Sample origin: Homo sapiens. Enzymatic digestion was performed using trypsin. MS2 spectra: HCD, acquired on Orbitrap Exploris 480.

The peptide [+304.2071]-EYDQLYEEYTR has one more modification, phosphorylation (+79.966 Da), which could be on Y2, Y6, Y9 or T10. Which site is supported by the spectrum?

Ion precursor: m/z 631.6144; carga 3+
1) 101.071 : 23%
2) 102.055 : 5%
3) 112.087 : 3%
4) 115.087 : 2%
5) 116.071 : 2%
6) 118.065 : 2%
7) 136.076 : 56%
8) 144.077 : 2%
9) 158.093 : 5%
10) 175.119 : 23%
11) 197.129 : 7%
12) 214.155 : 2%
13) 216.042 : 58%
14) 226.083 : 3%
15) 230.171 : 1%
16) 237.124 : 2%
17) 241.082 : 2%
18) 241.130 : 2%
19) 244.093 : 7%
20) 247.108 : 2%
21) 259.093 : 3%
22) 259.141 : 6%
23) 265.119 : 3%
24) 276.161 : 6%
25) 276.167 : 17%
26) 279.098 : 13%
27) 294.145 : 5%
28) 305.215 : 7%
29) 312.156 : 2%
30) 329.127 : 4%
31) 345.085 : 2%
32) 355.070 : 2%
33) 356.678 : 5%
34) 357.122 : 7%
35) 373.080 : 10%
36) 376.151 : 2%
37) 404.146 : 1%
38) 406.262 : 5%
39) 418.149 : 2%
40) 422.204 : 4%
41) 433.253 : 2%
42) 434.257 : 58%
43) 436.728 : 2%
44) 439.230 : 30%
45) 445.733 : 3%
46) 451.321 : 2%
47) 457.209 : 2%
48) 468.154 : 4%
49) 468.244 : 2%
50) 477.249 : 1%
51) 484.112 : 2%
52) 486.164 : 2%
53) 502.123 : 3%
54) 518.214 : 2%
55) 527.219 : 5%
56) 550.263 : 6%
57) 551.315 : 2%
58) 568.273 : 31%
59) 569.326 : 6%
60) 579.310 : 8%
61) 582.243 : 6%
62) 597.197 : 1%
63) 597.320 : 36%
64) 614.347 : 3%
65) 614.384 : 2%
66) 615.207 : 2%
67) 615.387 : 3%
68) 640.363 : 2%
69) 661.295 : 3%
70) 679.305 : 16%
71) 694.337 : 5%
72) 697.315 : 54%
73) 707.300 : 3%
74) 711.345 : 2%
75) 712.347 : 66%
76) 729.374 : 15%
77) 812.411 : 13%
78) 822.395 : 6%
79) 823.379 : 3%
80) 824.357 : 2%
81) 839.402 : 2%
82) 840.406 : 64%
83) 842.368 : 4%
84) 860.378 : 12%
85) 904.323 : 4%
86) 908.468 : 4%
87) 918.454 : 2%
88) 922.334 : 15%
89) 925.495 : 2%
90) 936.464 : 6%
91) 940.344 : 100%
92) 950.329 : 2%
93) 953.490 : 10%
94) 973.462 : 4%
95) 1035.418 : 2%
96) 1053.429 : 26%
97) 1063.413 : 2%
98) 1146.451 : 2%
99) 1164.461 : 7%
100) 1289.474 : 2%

Result: site Y6, [+304.2071]-EYDQLY[+79.9663]EEYTR. y3 at 439.230, y4 at 568.273 and y5 at 697.315: consistent with Y6, not with Y9. Fits Y6, not Y2: b3 at 712.347, b4 at 840.406 and y6 at 940.344. The ions y3 at 439.230, y4 at 568.273 and y5 at 697.315 fit Y6 and not T10.

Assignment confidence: confident, 99%
Ion assignments:
ion	m/z
y1	175.12
y2	276.17
y3	439.23
y4	568.27
y5	697.32
y6	940.34
y7	1053.43
y7 2+	527.22
b1	434.26
b2	597.32
b3	712.35
b4	840.41
b5	953.49
y1-NH3	158.09
y2-NH3	259.14
y3-NH3	422.20
y4-H2O	550.26
y5-H2O	679.31
y6-H2O	922.33
y7-H2O	1035.42
y7-H2O 2+	518.21
y8-NH3	1164.46
y8-H2O 2+	582.24
b2-H2O	579.31
b3-H2O	694.34
b4-H2O	822.40
b4-NH3	823.38
b5-NH3	936.46
a1	406.26
a2	569.33
a4	812.41
a5	925.50
internal YT-CO	237.12
internal EE-H2O	241.08
internal DQ	244.09
internal YT-H2O	247.11
internal EE	259.09
internal YT	265.12
internal YD	279.10
internal LY[+79.9663]-CO	329.13
internal Y[+79.9663]E-CO	345.09
internal Y[+79.9663]E-H2O	355.07
internal LY[+79.9663]	357.12
internal Y[+79.9663]E	373.08
internal LY[+79.9663]E-H2O	468.15
internal Y[+79.9663]EE-H2O	484.11
internal LY[+79.9663]E	486.16
internal Y[+79.9663]EE	502.12
internal LY[+79.9663]EE	615.21
immonium Q	101.07
immonium E	102.06
immonium R-NH3	112.09
immonium Y	136.08
immonium Y(ph)	216.04
intact tag	305.22